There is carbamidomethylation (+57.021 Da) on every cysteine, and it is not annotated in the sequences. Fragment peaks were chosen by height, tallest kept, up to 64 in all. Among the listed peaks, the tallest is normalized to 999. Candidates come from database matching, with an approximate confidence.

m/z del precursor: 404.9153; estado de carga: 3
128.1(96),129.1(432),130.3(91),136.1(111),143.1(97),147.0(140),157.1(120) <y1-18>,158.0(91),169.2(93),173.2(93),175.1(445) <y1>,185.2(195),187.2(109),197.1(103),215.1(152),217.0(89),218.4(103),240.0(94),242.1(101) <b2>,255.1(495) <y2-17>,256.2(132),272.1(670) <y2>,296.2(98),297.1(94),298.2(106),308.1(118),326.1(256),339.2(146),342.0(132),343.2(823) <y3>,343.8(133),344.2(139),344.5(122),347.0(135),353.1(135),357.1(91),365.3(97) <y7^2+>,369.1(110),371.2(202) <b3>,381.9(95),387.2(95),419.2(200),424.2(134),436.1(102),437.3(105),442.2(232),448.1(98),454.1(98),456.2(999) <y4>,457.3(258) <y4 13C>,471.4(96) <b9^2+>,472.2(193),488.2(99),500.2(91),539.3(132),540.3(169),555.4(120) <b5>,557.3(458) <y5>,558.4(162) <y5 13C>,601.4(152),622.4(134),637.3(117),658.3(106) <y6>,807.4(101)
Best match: IKELATTLAPR (confident)
Cleavages seen: 9 of 10
Observed mass: 1211.724 Da
Order not fixed by the main ion series: I1-K2

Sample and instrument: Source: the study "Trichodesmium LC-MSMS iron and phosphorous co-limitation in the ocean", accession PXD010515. Origin (species): Trichodesmium erythraeum IMS101. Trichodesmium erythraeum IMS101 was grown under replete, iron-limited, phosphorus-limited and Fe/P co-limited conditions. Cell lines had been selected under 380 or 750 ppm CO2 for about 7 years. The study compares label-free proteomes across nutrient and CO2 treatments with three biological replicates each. The sample: strain: IMS101. Digest: trypsin. The instrument in this experiment was Orbitrap Fusion. Low-resolution MS/MS; allow 0.5 m/z on fragment masses.